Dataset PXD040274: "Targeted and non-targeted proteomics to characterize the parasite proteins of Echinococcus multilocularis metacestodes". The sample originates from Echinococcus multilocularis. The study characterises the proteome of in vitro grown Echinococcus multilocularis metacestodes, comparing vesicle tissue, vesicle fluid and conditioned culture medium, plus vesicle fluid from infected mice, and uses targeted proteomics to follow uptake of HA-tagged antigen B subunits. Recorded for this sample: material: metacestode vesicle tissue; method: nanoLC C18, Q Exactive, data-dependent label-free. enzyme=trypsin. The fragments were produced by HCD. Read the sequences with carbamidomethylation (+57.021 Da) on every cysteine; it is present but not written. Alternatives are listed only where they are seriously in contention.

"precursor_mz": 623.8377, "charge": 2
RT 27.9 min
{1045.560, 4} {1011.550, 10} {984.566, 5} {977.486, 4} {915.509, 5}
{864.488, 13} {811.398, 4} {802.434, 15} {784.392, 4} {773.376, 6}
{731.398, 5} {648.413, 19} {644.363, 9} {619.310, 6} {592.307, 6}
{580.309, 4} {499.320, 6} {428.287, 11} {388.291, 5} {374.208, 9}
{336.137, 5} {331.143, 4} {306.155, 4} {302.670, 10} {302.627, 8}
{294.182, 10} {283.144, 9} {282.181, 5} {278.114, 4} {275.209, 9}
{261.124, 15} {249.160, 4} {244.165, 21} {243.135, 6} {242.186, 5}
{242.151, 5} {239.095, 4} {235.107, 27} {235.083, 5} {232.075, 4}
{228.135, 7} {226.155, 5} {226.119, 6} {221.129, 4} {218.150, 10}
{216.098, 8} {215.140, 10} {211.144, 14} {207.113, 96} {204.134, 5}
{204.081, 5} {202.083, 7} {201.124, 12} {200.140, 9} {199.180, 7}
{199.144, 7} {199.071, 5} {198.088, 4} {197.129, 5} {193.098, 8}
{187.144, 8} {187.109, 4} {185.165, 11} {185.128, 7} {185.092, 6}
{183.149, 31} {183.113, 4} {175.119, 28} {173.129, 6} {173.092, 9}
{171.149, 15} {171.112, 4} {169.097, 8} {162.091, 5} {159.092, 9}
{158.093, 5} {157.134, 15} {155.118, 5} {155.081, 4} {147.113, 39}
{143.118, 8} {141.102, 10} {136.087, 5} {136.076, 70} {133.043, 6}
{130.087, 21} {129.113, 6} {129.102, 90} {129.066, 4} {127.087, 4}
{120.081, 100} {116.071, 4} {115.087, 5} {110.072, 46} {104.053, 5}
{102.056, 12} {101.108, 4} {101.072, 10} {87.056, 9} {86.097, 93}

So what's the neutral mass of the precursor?
Multiplying (m/z − 1.00728) by 2 gives a neutral mass of 1245.661 Da.

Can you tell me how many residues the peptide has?
12 residues.

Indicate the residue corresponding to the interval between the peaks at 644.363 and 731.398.
The step is 87.035; serine (S) has residue mass 87.032 and matches it.

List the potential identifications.
- AYPLASPELTGK (very high)

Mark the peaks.
imm L/I at 86.097, imm K at 101.108, imm E at 102.056, y1-H2O at 129.102, y1-NH3 at 130.087, imm Y at 136.076, y1 at 147.113, y2-NH3 at 187.109, y2 at 204.134, a2 at 207.113, b2 at 235.107, internal-PLA at 282.181, internal-YPL at 374.208, y6 at 644.363, y7 at 731.398, y8 at 802.434, b8-H2O at 811.398, y9 at 915.509